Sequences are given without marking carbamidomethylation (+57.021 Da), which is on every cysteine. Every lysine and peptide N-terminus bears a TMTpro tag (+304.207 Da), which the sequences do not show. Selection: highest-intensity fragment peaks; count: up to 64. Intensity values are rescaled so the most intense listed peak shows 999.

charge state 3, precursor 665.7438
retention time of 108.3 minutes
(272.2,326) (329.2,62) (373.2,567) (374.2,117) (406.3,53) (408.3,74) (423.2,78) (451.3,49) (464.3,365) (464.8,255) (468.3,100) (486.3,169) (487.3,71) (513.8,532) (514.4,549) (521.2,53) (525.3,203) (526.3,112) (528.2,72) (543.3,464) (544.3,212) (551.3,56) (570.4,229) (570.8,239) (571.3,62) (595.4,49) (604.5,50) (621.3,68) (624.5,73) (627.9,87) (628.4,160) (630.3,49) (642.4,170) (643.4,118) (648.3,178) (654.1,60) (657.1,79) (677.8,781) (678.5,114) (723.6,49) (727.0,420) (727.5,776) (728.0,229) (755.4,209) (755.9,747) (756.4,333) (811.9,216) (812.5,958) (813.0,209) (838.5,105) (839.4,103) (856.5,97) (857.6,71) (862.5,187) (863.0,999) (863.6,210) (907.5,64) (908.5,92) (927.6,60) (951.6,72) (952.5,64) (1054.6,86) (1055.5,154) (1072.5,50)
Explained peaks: 272.2 y2, 373.2 y3, 486.3 y4, 543.3 y5, 642.4 y6, 856.5 y8, 648.3 y12++, 406.3 b1, 604.5 b3, 927.6 b6, 570.8 b8++, 628.4 b9++, 677.8 b10++, 727.0 b11++, 755.9 b12++, 812.5 b13++, 863.0 b14++, 468.3 y4-H2O, 525.3 y5-H2O, 624.5 y6-H2O, 723.6 y7-H2O, 838.5 y8-H2O, 951.6 y9-H2O, 374.2 y3 13C, 487.3 y4 13C, 544.3 y5 13C
Sequences that fit:
  TPTPLLVLDVVGLTPR | firm
Share of listed intensity explained: 54%; Cleavages seen: 11 of 15; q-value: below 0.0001; Protein match: Alkaline phosphatase family protein (KY5_6939, A0A291QKA5)

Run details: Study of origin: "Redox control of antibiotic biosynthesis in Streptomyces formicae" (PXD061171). The sample was prepared from Streptomyces formicae. Sample conditions: material: whole-cell biomass; medium: SFM agar; time: 5 days growth. The sample was digested using trypsin. How were the spectra acquired? On Orbitrap Eclipse, using CID. Fragment tolerance: 0.5 m/z.